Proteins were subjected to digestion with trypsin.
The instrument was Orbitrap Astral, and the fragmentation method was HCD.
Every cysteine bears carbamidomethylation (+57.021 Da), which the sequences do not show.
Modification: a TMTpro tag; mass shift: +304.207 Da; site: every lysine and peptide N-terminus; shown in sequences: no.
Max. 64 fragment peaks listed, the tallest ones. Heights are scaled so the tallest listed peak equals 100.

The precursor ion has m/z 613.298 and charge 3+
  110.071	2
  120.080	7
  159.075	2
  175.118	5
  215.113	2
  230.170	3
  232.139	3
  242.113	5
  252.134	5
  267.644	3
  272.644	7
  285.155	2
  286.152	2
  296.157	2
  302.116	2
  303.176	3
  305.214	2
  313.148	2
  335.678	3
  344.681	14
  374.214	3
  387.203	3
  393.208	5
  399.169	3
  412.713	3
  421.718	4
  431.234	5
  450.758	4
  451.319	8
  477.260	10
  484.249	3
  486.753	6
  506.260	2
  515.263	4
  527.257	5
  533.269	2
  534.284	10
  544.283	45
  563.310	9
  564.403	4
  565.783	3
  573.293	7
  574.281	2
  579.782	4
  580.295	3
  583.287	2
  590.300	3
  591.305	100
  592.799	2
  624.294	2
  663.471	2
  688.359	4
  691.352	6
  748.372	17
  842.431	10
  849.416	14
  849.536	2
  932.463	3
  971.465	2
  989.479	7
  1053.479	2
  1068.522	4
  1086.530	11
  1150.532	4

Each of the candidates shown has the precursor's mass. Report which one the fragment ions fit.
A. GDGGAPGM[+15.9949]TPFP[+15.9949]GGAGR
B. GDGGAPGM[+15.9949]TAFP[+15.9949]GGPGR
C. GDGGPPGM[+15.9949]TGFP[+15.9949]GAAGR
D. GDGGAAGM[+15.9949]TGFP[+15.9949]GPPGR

Option C. Tally of matched b and y ions: 7 for A, 6 for B, 19 for C and 6 for D.

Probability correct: 90%
Assignments: 120.080 Imm-F | 159.075 internal TG | 175.118 y1 | 215.113 y2-NH3 | 232.139 y2 | 242.113 internal P[+15.9949]GA | 252.134 internal GPP | 272.644 y6²⁺ | 286.152 y3-NH3 | 302.116 internal PGM[+15.9949] | 303.176 y3 | 305.214 tag ion | 313.148 internal P[+15.9949]GAA | 374.214 y4 | 399.169 internal PPGM[+15.9949] | 431.234 y5 | 477.260 b2 | 527.257 y6-NH3 | 534.284 b3 | 544.283 y6 | 563.310 a4 | 573.293 b4-H2O | 591.305 b4 | 624.294 y13²⁺ | 688.359 b5 | 691.352 y7 | 748.372 y8 | 842.431 b7 | 849.416 y9 | 932.463 y10-CH4SO | 971.465 b8-H2O | 989.479 b8 | 1053.479 y11 | 1086.530 y12-CH4SO | 1150.532 y12